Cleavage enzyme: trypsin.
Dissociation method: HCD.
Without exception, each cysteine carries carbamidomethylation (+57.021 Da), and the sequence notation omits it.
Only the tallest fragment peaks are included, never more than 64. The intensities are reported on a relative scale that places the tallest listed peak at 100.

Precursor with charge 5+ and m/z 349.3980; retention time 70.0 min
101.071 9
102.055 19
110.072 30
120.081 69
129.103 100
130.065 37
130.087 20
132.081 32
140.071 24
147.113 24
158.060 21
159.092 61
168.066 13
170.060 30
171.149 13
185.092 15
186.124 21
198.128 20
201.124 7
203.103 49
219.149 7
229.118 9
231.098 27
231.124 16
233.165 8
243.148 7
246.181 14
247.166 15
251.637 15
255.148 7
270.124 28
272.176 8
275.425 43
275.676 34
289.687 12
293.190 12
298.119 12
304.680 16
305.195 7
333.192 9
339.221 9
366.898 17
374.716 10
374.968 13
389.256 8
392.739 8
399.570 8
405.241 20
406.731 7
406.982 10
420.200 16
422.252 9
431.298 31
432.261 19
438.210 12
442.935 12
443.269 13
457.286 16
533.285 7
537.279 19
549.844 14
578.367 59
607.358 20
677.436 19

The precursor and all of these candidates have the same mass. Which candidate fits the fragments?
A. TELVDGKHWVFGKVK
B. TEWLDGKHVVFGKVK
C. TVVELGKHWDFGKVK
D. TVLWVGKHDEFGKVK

Result: B, TEWLDGKHVVFGKVK. For the b and y ions, the match counts are 9 for A, 15 for B, 6 for C and 7 for D.

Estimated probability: 0.99
Fragment ions: 102.055 is E immonium, 110.072 is H immonium, 120.081 is F immonium, 129.103 is y1-H2O, 130.087 is y1-NH3, 147.113 is y1, 159.092 is W immonium, 186.124 is internal GK, 201.124 is internal LD-CO, 203.103 is a2, 229.118 is internal LD, 231.098 is b2, 246.181 is y2, 289.687 is y5^2+, 305.195 is y8^3+, 333.192 is internal FGK, 339.221 is y6^2+, 366.898 is y10^3+, 405.241 is y11^3+, 422.252 is internal GKHV, 431.298 is y4, 432.261 is internal VFGK, 438.210 is internal DGKH, 442.935 is y12^3+, 443.269 is y12^3+ isotope, 457.286 is y8^2+, 549.844 is y10^2+, 578.367 is y5, 607.358 is y11^2+, 677.436 is y6